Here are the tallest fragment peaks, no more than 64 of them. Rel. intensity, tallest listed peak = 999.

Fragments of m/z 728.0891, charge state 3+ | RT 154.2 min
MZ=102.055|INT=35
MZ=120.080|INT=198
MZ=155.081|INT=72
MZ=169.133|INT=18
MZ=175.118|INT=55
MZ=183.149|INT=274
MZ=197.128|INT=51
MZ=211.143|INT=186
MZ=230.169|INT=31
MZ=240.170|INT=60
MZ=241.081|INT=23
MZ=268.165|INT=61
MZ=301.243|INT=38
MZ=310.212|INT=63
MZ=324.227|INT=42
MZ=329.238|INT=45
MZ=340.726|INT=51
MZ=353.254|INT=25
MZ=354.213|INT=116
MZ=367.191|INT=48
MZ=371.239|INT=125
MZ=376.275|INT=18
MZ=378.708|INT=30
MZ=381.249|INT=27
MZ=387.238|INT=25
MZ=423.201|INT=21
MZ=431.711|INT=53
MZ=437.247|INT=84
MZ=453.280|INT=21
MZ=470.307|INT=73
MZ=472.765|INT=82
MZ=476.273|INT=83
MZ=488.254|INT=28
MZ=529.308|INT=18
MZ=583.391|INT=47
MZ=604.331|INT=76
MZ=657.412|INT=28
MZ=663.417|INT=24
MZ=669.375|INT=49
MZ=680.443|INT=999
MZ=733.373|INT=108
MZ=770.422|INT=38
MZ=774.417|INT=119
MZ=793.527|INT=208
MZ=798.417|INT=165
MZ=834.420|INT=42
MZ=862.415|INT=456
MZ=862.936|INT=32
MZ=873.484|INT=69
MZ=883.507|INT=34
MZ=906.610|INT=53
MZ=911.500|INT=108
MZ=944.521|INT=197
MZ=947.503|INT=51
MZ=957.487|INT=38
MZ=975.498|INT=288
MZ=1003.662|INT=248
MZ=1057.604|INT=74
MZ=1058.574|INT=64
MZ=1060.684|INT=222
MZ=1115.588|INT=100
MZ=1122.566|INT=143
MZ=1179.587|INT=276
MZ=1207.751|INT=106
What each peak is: 175.118 y1; 371.239 y3; 470.307 y4; 583.391 y5; 680.443 y6; 340.726 y6²⁺; 793.527 y7; 906.610 y8; 1003.662 y9; 1060.684 y10; 1207.751 y11; 329.238 b1; 476.273 b2; 604.331 b3; 733.373 b4; 862.415 b5; 975.498 b6; 1122.566 b7; 1179.587 b8; 354.213 y3-NH3; 453.280 y4-NH3; 663.417 y6-NH3; 669.375 b4-CH4SO; 798.417 b5-CH4SO; 911.500 b6-CH4SO; 957.487 b6-H2O; 1058.574 b7-CH4SO; 1115.588 b8-CH4SO; 301.243 a1; 834.420 a5; 947.503 a6; 155.081 internal GP; 169.133 internal VP-CO; 183.149 internal PI-CO; 197.128 internal VP; 211.143 internal PI; 268.165 internal GPI; 310.212 internal PIV; 324.227 internal PIL; 381.249 internal GPIL; 102.055 imm(E); 120.080 imm(F); 230.169 whole tag
Proposed sequence: (tmt)-VM(ox)QEEIFGPILPIVPVR, 0.99
PTMs: a TMT 6/10/11-plex tag on the N-terminus and oxidation on M2 | Theoretical neutral mass: 2181.2434 Da | Error: +0.9 ppm | Share of listed intensity explained: 83% | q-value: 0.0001 | Protein match: Aldehyde dehydrogenase (ALDH3A2, A0ABI7XY13) | Protein positions: 327-343 | Protein's organism: Felis catus | Residues the ladder does not order: P15-V16

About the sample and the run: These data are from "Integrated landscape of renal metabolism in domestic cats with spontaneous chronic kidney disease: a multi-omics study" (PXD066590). Derived from Felis catus. Experimental condition: material: kidney cortex. Proteins were cut into peptides with trypsin. MS instrument: Orbitrap Fusion Lumos.